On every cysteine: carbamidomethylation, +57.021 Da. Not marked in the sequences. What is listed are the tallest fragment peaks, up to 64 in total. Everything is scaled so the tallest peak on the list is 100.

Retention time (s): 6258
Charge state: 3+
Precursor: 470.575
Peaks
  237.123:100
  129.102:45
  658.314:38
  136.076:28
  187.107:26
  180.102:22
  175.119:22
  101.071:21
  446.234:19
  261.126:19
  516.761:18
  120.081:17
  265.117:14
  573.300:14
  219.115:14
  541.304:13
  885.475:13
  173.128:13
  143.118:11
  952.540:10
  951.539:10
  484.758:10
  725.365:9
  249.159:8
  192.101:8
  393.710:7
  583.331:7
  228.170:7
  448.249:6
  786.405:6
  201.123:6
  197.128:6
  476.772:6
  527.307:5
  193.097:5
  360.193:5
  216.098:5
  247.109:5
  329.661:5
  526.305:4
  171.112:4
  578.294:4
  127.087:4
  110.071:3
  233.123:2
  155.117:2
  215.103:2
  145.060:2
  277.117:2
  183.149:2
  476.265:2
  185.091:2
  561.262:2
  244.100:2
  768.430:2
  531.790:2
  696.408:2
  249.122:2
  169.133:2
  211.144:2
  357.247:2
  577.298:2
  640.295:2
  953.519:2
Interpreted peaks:
y1 +R: 175.119
y4 +GVD: 446.234
y5 +D: 561.262
y6 +P: 658.314
y6(2+): 329.661
y7 +K: 786.405
y7(2+): 393.710
y8 +V: 885.475
y9(2+) +M(+15.99): 516.761
y10(2+) +I: 573.300
b2 +TY: 265.117
y6-18: 640.295
y9-64(2+): 484.758
y10-64(2+): 541.304
b2-18: 247.109
b3-18: 360.193
a2: 237.123
int VD-28: 187.107
int VD: 215.103
int VK: 228.170
int IM(+15.99): 261.126
imm Y: 136.076
Possible sequences:
* TYIM(+15.99)VKPDGVDR (confidence 99%)
Calculated mass: 1408.7021 Da; Bond coverage: 8 of 11; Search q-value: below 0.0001; Source protein: Nucleoside diphosphate kinase (TRIADDRAFT_49508, B3S5J6); Precursor neutral mass: 1408.703 Da; Order not fixed by the main ion series: T1-Y2, G9-D11

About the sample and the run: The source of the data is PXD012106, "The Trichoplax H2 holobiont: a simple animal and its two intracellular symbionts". Biological source: Trichoplax sp. H2. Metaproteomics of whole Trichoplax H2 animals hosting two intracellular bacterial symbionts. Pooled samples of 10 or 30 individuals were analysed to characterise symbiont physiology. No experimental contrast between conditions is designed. Sample details: material: whole animals. Enzymatic digestion was performed using trypsin. The spectra come from Q Exactive, and fragmentation was by HCD.